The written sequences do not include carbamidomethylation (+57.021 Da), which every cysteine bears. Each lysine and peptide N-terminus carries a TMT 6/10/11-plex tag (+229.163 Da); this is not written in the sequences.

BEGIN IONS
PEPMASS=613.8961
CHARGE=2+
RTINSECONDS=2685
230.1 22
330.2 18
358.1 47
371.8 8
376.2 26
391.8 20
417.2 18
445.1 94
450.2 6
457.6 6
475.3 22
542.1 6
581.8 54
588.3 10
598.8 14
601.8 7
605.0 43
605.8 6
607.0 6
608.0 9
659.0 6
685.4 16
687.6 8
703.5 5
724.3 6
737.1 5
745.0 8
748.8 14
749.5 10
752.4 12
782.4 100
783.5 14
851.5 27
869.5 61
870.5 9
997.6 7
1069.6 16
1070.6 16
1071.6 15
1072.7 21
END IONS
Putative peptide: QSPPIVK 0.99
Modified residues: only the fixed ones
Monoisotopic mass: 1225.7800 Da
Error: -1.9 ppm
Cleavages seen: 6 of 6
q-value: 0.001
Source protein: Solute carrier family 41 member 3 (SLC41A3, Q96GZ6)
Residues: 274-280
Organism: Homo sapiens
Observed mass: 1225.778 Da
Order not fixed by the main ion series: none
Assignments: a1 = 330.2 | b1 = 358.1 | y1 = 376.2 | y5^2+ = 391.8 | a2 = 417.2 | b2 = 445.1 | y2 = 475.3 | y3 = 588.3 | precursor-18^2+ = 605.0 | y4 = 685.4 | a5 = 724.3 | b5 = 752.4 | y5 = 782.4 | y5 iso1 = 783.5 | b6 = 851.5 | y6 = 869.5 | y6 iso1 = 870.5

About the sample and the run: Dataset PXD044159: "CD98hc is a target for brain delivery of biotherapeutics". Source organism: Homo sapiens. Digestion: trypsin. For these measurements the instrument was Orbitrap Fusion and fragmentation was done by CID. MS2 resolution: low (0.5 m/z tolerance).